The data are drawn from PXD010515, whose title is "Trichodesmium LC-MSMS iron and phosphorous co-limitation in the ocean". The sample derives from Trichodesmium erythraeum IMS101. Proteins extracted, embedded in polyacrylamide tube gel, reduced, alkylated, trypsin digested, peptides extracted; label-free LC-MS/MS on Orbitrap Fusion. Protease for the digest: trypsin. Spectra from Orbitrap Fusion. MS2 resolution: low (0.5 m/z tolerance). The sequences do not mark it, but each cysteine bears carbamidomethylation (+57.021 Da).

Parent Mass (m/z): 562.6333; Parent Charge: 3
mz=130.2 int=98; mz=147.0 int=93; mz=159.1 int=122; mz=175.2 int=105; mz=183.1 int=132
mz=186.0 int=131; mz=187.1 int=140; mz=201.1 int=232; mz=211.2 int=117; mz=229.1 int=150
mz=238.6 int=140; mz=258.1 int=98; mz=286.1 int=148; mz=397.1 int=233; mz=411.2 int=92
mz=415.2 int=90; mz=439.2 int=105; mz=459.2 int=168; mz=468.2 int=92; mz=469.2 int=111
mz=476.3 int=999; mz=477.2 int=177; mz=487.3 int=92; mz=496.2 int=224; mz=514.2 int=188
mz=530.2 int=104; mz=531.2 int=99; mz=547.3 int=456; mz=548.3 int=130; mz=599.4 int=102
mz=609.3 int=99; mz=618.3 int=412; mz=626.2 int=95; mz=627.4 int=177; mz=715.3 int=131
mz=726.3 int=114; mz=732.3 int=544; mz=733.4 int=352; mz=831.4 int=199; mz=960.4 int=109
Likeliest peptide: EVEGVIVEVNAAPGFR
Confidence in the match: 0.99
Other contenders: none close
Molecular formula: C75H120N20O24
Monoisotopic mass: 1684.8784 Da
Mass error: -0.2 ppm
Bond coverage: 11 of 15
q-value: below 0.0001
Protein match: Cyanophycin synthetase (Tery_1965, Q113V7)
Species: Trichodesmium erythraeum
Assignments: 175.2 [y1 +R] | 476.3 [y4 +PGF] | 238.6 [y4++] | 547.3 [y5 +A] | 618.3 [y6 +A] | 732.3 [y7 +N] | 831.4 [y8 +V] | 960.4 [y9 +E] | 229.1 [b2 +EV] | 415.2 [b4 +EG] | 514.2 [b5 +V] | 627.4 [b6 +I] | 726.3 [b7 +V] | 459.2 [y4-NH3] | 715.3 [y7-NH3] | 211.2 [b2-H2O] | 397.1 [b4-H2O] | 496.2 [b5-H2O] | 609.3 [b6-H2O] | 201.1 [a2] | 530.2 [y10++ or y5-NH3] | 477.2 [y4 M+1] | 548.3 [y5 M+1]